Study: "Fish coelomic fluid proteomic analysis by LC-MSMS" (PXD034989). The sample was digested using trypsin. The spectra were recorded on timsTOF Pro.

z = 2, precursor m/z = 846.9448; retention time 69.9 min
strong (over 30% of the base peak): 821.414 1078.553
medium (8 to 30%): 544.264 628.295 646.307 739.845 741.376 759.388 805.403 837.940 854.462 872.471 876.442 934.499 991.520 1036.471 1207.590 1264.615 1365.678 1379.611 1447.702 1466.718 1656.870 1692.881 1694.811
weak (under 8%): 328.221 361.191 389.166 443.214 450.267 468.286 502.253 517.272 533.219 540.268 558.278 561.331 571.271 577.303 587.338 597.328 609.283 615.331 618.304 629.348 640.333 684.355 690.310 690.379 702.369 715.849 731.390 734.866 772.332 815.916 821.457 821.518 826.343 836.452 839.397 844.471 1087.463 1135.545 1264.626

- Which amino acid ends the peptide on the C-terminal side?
  Arginine (R)

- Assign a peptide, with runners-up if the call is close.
  LLTTGESGLPFSTVDR (99%)

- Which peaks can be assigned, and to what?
  328.22: b3 | 389.17: int(TTGE) | 468.29: b5-18 | 577.30: y5 | 587.34: a6 | 597.33: b6-18 | 615.33: b6 | 684.36: b7-18 | 702.37: b7 | 731.39: a8 | 741.38: b8-18 | 759.39: b8 | 821.41: y7 | 837.94: p-18^2 | 854.46: b9-18 | 872.47: b9 | 934.50: y8 | 991.52: y9 | 1078.55: y10 | 1207.59: y11 | 1264.62: y12 | 1365.68: y13 | 1466.72: y14 | 1692.88: p
Likely co-fragmented peptide: TLVDEVC[Carbamidomethyl]ADESVLSR (2+, m/z 846.91): 558.28: b5 | 561.33: y5 | 690.38: y6 | 805.40: y7 | 876.44: y8 | 1036.47: y9 | 1135.55: y10 | 1379.61: y12